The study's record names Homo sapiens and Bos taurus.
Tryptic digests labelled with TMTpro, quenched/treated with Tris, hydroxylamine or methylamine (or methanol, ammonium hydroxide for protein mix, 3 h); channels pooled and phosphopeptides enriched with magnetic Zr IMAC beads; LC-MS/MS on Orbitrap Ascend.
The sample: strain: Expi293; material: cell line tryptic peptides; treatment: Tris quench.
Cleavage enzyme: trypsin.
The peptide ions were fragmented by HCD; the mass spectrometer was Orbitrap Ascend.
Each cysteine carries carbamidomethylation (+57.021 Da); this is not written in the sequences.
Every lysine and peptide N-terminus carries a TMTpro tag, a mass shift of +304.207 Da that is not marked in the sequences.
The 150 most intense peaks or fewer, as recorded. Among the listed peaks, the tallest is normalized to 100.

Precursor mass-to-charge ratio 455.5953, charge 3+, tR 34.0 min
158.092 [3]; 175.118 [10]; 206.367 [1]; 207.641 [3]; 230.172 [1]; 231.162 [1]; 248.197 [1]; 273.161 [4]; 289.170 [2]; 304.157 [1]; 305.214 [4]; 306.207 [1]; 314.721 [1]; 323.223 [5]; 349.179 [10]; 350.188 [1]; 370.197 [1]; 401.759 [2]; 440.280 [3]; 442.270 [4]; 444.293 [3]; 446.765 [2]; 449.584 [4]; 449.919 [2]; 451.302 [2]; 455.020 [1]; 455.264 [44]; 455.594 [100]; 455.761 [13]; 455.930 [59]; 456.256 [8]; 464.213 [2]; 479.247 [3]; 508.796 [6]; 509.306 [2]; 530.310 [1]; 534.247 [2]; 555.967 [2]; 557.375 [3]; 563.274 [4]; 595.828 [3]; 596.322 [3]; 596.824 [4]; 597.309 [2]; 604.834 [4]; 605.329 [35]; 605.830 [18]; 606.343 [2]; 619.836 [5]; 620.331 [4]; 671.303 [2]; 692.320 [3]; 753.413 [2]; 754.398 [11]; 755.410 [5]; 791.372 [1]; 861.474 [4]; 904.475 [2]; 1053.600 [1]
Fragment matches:
175.118	y1 +R
349.179	y3 +SS
464.213	y4 +D
563.274	y5 +V
692.320	y6 +E
904.475	y8 +LV
231.162	b1++ +R
401.759	b4++ +LVE
595.828	b8++
158.092	y1-NH3
557.375	b2-NH3
305.214	whole tag
Plausible peptides:
1. RLVEVDSSR [0.99]
Modifications: only the fixed ones | Elemental formula: C51[13C]7H102N16[15N]2O19 | Mass error: -7.6 ppm | Explained intensity: 10% | Cleavages seen: 6 of 8 | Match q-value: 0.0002 | Precursor neutral mass: 1363.764 Da